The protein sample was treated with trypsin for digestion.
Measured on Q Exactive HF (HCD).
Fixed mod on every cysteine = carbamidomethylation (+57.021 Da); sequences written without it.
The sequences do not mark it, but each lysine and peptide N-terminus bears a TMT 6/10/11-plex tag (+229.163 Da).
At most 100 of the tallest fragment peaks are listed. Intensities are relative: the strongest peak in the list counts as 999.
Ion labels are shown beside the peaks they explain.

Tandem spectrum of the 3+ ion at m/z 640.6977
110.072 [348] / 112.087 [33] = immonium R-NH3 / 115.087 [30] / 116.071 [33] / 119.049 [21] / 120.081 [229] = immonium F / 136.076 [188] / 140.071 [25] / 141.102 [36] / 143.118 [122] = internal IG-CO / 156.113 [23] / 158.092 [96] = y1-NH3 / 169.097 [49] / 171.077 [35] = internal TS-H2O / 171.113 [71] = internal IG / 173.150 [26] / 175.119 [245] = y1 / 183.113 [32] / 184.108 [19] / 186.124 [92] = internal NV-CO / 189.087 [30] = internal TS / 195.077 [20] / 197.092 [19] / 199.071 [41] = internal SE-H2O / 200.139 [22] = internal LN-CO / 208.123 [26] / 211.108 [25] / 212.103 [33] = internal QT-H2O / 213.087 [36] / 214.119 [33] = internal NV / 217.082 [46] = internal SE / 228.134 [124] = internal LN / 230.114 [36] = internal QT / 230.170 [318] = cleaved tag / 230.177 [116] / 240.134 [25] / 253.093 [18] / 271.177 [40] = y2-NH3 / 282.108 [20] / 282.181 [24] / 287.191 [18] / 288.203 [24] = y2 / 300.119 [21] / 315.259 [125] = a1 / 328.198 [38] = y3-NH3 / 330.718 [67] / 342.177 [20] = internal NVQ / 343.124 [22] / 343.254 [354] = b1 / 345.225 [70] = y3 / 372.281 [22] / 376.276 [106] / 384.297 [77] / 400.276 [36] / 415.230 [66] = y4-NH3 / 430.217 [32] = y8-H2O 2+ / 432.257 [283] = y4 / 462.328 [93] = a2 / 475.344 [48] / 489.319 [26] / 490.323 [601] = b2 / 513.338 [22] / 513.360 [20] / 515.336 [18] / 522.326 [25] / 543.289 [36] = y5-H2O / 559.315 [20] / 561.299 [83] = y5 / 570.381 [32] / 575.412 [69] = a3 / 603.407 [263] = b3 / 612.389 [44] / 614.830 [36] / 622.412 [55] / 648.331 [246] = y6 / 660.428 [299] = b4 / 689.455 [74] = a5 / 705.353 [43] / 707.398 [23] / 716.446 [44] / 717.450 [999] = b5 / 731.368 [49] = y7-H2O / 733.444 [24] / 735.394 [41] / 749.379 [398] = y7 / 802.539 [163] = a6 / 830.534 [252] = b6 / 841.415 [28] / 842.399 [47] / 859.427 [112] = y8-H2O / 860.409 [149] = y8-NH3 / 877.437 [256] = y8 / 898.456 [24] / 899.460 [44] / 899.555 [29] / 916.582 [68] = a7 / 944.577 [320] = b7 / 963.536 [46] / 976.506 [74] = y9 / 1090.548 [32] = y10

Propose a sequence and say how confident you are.
LFIGGLNVQTSESGLR
How sure: near certain

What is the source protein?
Heterogeneous nuclear ribonucleoprotein A0 (HNRNPA0, Q13151), residues 9 to 24.

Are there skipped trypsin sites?
Zero.

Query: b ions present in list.
b1, b2, b3, b4, b5, b6 and b7.